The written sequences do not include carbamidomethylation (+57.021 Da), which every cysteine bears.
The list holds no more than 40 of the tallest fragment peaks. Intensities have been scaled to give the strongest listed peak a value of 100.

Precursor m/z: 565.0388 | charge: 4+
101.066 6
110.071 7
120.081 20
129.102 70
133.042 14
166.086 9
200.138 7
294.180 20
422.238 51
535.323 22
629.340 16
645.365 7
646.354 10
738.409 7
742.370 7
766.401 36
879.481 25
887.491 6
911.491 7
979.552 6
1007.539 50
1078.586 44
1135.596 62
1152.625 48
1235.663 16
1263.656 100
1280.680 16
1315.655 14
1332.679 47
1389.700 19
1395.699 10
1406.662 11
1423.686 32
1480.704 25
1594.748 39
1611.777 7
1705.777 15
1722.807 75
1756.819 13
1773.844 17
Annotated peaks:
- 166.086: y1
- 294.180: y2
- 422.238: y4
- 535.323: y5
- 629.340: b5
- 766.401: b6
- 879.481: b7
- 1007.539: b8
- 1078.586: b9
- 1135.596: b10
- 1263.656: b11
- 1423.686: b12
- 1480.704: b13
- 1594.748: b14
- 1722.807: b15
- 646.354: y6-NH3
- 1406.662: b12-NH3
- 1705.777: b15-NH3
- 738.409: a6
- 979.552: a8
- 1235.663: a11
- 1395.699: a12
- 200.138: internal AK
- 110.071: imm. H
- 120.081: imm. F
- 133.042: imm. C(cam)
Best match: MREIVHIQAGQCGNQIGAKF
How sure: about even
Other possibilities: MREIVHLQAGQCGNQIGAKF (about even)
Neutral mass: 2256.126 Da

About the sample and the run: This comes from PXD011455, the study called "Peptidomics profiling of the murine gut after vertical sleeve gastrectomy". Sample origin: Mus musculus. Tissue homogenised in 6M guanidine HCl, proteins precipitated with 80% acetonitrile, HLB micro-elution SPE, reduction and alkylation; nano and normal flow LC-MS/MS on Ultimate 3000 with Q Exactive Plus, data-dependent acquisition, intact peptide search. Sample details: extract: 80% acetonitrile supernatant, HLB solid phase extraction, reduced and alkylated peptides. No protease digestion was performed before the peptides were measured.